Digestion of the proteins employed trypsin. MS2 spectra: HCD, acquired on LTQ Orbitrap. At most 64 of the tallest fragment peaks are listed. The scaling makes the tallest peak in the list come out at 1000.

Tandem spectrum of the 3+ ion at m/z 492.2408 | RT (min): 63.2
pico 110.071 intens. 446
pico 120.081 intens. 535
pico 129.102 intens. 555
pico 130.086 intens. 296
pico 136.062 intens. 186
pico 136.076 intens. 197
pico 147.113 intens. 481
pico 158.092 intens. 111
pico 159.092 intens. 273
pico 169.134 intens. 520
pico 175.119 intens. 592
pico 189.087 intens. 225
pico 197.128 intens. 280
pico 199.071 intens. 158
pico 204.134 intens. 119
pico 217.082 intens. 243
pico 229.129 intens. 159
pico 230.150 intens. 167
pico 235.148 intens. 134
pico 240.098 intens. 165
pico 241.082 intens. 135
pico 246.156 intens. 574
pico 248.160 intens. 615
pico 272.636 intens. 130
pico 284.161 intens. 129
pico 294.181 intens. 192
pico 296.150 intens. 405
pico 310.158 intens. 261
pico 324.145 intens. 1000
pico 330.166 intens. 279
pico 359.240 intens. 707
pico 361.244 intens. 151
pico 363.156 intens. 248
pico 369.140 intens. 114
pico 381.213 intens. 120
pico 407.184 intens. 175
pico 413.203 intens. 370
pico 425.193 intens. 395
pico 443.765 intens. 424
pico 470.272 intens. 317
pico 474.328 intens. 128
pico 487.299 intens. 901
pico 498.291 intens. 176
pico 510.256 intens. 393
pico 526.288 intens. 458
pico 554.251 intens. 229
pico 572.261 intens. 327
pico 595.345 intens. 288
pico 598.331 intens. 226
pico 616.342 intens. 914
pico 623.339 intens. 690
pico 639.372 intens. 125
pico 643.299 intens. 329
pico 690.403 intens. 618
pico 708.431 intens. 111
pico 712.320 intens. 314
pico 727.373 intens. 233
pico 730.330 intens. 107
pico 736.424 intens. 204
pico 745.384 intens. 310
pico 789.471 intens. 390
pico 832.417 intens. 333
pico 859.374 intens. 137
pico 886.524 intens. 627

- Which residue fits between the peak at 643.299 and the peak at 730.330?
  The difference is 87.031, which corresponds to serine (S), residue mass 87.032.

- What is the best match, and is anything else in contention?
  HWTFASEEQLAR
Confidence: confident, 99%

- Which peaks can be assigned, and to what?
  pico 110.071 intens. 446 immonium H
pico 120.081 intens. 535 immonium F
pico 129.102 intens. 555 ?
pico 130.086 intens. 296 ?
pico 136.062 intens. 186 ?
pico 136.076 intens. 197 ?
pico 147.113 intens. 481 ?
pico 158.092 intens. 111 y1-NH3
pico 159.092 intens. 273 immonium W
pico 169.134 intens. 520 ?
pico 175.119 intens. 592 y1
pico 189.087 intens. 225 internal-SE-CO
pico 197.128 intens. 280 ?
pico 199.071 intens. 158 internal-SE-H2O
pico 204.134 intens. 119 ?
pico 217.082 intens. 243 internal-SE
pico 229.129 intens. 159 y2-NH3
pico 230.150 intens. 167 ?
pico 235.148 intens. 134 ?
pico 240.098 intens. 165 ?
pico 241.082 intens. 135 ?
pico 246.156 intens. 574 y2
pico 248.160 intens. 615 ?
pico 272.636 intens. 130 ?
pico 284.161 intens. 129 ?
pico 294.181 intens. 192 ?
pico 296.150 intens. 405 a2
pico 310.158 intens. 261 ?
pico 324.145 intens. 1000 b2
pico 330.166 intens. 279 ?
pico 359.240 intens. 707 y3
pico 361.244 intens. 151 ?
pico 363.156 intens. 248 ?
pico 369.140 intens. 114 ?
pico 381.213 intens. 120 ?
pico 407.184 intens. 175 b3-H2O
pico 413.203 intens. 370 ?
pico 425.193 intens. 395 b3
pico 443.765 intens. 424 ?
pico 470.272 intens. 317 y4-NH3
pico 474.328 intens. 128 ?
pico 487.299 intens. 901 y4
pico 498.291 intens. 176 ?
pico 510.256 intens. 393 ?
pico 526.288 intens. 458 ?
pico 554.251 intens. 229 b4-H2O
pico 572.261 intens. 327 b4
pico 595.345 intens. 288 ?
pico 598.331 intens. 226 y5-H2O
pico 616.342 intens. 914 y5
pico 623.339 intens. 690 ?
pico 639.372 intens. 125 ?
pico 643.299 intens. 329 b5
pico 690.403 intens. 618 ?
pico 708.431 intens. 111 ?
pico 712.320 intens. 314 b6-H2O
pico 727.373 intens. 233 y6-H2O
pico 730.330 intens. 107 b6
pico 736.424 intens. 204 ?
pico 745.384 intens. 310 y6
pico 789.471 intens. 390 ?
pico 832.417 intens. 333 y7
pico 859.374 intens. 137 b7
pico 886.524 intens. 627 ?